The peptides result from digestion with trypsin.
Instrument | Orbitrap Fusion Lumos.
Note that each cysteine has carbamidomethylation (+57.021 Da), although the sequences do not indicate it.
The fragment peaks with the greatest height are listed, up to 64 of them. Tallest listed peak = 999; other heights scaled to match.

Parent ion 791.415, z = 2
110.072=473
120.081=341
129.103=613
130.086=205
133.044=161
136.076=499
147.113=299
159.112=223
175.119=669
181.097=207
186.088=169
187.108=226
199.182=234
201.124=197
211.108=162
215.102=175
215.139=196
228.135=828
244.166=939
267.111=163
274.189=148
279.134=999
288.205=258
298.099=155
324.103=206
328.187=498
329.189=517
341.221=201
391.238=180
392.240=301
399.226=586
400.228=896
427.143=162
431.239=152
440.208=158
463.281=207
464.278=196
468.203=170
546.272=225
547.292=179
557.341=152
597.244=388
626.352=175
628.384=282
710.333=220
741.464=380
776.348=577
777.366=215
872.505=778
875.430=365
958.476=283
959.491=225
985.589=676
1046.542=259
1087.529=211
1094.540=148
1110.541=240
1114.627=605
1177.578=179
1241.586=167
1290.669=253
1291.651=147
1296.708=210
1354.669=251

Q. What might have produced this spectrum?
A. VACHEIMLATPAIR (almost certain, 99%)

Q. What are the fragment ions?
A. 175.119: y1; 288.205: y2; 557.341: y5; 628.384: y6; 741.464: y7; 872.505: y8; 985.589: y9; 1114.627: y10; 626.352: y11(2+); 468.203: b4; 597.244: b5; 710.333: b6; 440.208: a4; 427.143: int. CHE; 110.072: immonium H; 133.044: immonium C(cam)

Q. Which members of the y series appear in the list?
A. y1, y2, y5, y6, y7, y8, y9, y10 and y11.

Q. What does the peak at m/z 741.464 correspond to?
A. The ion y7 gives the peak at m/z 741.464; it corresponds to the last 7 residues (LATPAIR), charge 1+.

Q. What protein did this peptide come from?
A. Twitching motility protein PilT (VC_0462, Q9KUQ3), residues 277 to 290.

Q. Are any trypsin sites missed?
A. No site was missed.